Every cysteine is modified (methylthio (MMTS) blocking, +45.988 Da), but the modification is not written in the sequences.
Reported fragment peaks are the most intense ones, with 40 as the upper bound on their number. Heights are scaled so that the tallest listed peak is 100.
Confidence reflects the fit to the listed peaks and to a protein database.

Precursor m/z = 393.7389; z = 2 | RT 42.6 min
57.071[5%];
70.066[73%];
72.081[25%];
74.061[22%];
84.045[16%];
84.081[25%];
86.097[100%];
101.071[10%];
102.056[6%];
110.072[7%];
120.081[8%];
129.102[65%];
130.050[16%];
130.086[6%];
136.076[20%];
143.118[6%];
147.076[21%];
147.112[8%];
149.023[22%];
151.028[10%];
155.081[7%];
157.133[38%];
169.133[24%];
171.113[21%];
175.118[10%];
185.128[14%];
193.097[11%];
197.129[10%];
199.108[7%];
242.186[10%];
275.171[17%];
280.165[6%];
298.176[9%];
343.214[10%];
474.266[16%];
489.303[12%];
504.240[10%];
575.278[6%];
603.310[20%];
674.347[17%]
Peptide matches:
* TPVTLKQ - 0.98
Elemental formula: C35H63N9O11
Monoisotopic mass: 785.4647 Da
Cleavages seen: 5 of 6
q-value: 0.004
From protein: Lamina-associated polypeptide 2, isoforms beta/gamma (TMPO, P42167)
Position in protein: 208-214
Measured neutral mass: 785.463 Da
Specificity: one end was not made by the enzyme
Marked peaks: y1+ (147.076), y2+ (275.171), y4+ (489.303), y6++ (343.214), b2+ (199.108), b3+ (298.176), y1-NH3+ (130.050), b3-H2O+ (280.165), a1+ (74.061), a2+ (171.113), internal-PV-CO (169.133), internal-PV (197.129), internal-LK (242.186), P immonium (70.066), V immonium (72.081), Q-NH3 immonium (84.045), K-NH3 immonium (84.081), L/I immonium (86.097), Q immonium (101.071)

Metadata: The analysed material came from Homo sapiens. The study searched for physical interactors of the chromatin reader BRD4 in human leukemia cells. BRD4 was immunopurified from nuclear extracts of several leukemia cell lines and compared with IgG control pull-downs by LC-MS/MS, which identified the folate enzyme MTHFD1 as a BRD4 interactor. The sample: material: nuclear extract of leukemia cells; treatment: anti-BRD4 pull-down; extract: BRD4 immunopurification, on-bead digest. The digesting enzyme was trypsin. MS/MS on Q Exactive, fragmentation by HCD.